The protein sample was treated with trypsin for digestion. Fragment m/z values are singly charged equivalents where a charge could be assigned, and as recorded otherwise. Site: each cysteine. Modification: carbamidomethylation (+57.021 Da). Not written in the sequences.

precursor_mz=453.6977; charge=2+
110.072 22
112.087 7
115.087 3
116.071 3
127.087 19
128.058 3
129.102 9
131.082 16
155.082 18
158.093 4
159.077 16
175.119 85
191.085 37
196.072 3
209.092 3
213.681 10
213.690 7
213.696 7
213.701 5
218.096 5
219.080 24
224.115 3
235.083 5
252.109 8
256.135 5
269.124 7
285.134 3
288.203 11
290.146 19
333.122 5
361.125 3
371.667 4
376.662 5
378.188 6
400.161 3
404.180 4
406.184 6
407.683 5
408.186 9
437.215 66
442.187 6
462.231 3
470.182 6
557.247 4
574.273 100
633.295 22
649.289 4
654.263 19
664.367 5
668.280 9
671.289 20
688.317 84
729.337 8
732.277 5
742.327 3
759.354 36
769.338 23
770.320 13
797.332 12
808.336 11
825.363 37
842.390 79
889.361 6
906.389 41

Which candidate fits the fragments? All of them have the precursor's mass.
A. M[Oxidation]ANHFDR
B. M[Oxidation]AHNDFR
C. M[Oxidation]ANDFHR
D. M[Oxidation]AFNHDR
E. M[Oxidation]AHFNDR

Option: A; peptide: M[Oxidation]ANHFDR. b and y ions with a match: 10 for A, 7 for B, 7 for C, 6 for D and 7 for E.

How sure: 99%
Fragment assignments:
H immonium: 110.072
R-NH3 immonium: 112.087
b2-CH4SO: 155.082
y1-NH3: 158.093
y1: 175.119
a2: 191.085
b2: 219.080
NH-CO internal: 224.115
NH internal: 252.109
b3-CH4SO: 269.124
HF internal: 285.134
y2: 290.146
b3: 333.122
y6-NH3++: 371.667
HFD internal: 400.161
b4-CH4SO: 406.184
y3: 437.215
a4: 442.187
b4: 470.182
y4-NH3: 557.247
y4: 574.273
b6-CH4SO: 668.280
y5-NH3: 671.289
y5: 688.317
b6: 732.277
y6-NH3: 742.327
y6: 759.354
precursor: 906.389